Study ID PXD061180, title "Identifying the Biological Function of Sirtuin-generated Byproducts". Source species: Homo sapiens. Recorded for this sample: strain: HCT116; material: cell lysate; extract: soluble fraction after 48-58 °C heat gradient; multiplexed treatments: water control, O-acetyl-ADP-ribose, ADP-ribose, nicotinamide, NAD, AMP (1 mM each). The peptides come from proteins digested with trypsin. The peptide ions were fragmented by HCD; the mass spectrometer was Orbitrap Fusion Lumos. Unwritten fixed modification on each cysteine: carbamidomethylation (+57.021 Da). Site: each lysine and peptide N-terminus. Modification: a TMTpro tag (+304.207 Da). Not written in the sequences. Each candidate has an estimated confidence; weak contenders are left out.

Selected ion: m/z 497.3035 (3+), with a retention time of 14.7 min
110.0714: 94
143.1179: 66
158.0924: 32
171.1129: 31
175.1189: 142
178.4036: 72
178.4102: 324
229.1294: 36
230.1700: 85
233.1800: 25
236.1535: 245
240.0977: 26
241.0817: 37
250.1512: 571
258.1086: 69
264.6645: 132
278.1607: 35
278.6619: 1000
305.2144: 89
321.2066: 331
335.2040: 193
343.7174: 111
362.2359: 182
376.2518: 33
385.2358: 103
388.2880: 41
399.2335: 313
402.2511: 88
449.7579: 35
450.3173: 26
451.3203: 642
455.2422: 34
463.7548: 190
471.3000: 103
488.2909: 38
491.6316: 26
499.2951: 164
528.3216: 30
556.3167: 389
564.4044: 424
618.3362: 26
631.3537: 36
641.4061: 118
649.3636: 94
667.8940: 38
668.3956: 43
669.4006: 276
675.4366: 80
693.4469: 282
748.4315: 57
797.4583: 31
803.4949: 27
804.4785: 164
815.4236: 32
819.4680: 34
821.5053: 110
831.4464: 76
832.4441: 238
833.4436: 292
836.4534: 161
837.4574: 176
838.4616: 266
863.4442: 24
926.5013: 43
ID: GHGLQELK
Posterior probability: 99%
Mods: only the fixed ones
Formula: C54[13C]14H114N14[15N]4O18
Monoisotopic mass: 1488.8910 Da
Protein: Putative GTP-binding protein 6 (GTPBP6, O43824)
Residues: 441-448
Species: Homo sapiens
Order not shown by the fragments: none
Matched peaks:
110.0714: 94 = imm H
143.1179: 66 = int(GL-CO)
158.0924: 32 = n/a
171.1129: 31 = int(GL)
175.1189: 142 = n/a
178.4036: 72 = n/a
178.4102: 324 = n/a
229.1294: 36 = n/a
230.1700: 85 = n/a
233.1800: 25 = n/a
236.1535: 245 = n/a
240.0977: 26 = int(QE-H2O)
241.0817: 37 = n/a
250.1512: 571 = b2^2+
258.1086: 69 = int(QE)
264.6645: 132 = n/a
278.1607: 35 = n/a
278.6619: 1000 = b3^2+
305.2144: 89 = tag ion
321.2066: 331 = n/a
335.2040: 193 = b4^2+
343.7174: 111 = n/a
362.2359: 182 = b1
376.2518: 33 = n/a
385.2358: 103 = n/a
388.2880: 41 = n/a
399.2335: 313 = b5^2+
402.2511: 88 = y4-H2O^2+
449.7579: 35 = n/a
450.3173: 26 = n/a
451.3203: 642 = y1
455.2422: 34 = b6-NH3^2+
463.7548: 190 = b6^2+
471.3000: 103 = a2
488.2909: 38 = n/a
491.6316: 26 = prec-NH3^3+
499.2951: 164 = b2
528.3216: 30 = a3
556.3167: 389 = b3
564.4044: 424 = y2
618.3362: 26 = n/a
631.3537: 36 = n/a
641.4061: 118 = a4
649.3636: 94 = n/a
667.8940: 38 = n/a
668.3956: 43 = n/a
669.4006: 276 = b4
675.4366: 80 = y3-H2O
693.4469: 282 = y3
748.4315: 57 = n/a
797.4583: 31 = b5
803.4949: 27 = y4-H2O
804.4785: 164 = y4-NH3
815.4236: 32 = n/a
819.4680: 34 = n/a
821.5053: 110 = y4
831.4464: 76 = n/a
832.4441: 238 = n/a
833.4436: 292 = n/a
836.4534: 161 = n/a
837.4574: 176 = n/a
838.4616: 266 = n/a
863.4442: 24 = n/a
926.5013: 43 = b6